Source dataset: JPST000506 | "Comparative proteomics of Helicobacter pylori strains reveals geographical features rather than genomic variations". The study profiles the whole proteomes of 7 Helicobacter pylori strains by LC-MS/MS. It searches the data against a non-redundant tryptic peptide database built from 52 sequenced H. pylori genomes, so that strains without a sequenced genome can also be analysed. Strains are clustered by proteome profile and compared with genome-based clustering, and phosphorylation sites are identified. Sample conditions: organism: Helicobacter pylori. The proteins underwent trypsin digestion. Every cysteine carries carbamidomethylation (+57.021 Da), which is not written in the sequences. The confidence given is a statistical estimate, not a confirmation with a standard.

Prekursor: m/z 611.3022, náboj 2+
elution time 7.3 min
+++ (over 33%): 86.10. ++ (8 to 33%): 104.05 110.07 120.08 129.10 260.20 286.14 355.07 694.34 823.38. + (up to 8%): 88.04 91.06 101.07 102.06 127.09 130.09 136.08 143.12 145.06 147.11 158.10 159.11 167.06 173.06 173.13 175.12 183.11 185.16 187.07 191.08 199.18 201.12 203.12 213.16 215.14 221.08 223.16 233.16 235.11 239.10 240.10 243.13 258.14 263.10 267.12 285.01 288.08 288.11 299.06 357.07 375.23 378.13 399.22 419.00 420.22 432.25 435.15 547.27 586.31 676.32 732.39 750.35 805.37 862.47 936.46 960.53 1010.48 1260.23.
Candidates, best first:
1. DGLLEFN[Deamidated]GDLK (confidence 0.99)
Molecular formula: C54H84N12O20 | Calculated monoisotopic mass: 1220.5925 Da | Intensity explained: 64% | Residues the ladder does not order: D1-G2
Peak annotations:
| m/z | ion |
|---|---|
| 86.10 | immonium L/I |
| 286.14 | b3 |
| 120.08 | immonium F |
| 694.34 | y6 |
| 260.20 | y2 |
| 823.38 | y7 |
| 129.10 | y1-H2O |
| 547.27 | y5 |
| 936.46 | y8 |
| 243.13 | internal LE |
| 215.14 | internal LE-CO |
| 235.11 | internal FN[Deamidated]-CO |
| 432.25 | y4 |
| 288.08 | internal N[Deamidated]GD |
| 130.09 | y1-NH3 |
| 147.11 | y1 |
| 258.14 | a3 |
| 102.06 | immonium E |
| 435.15 | internal FN[Deamidated]GD |
| 173.06 | b2 |
| 263.10 | internal FN[Deamidated] |
| 375.23 | y3 |
| 805.37 | y7-H2O |
| 676.32 | y6-H2O |
| 399.22 | b4 |
| 145.06 | a2 |
| 88.04 | a1 |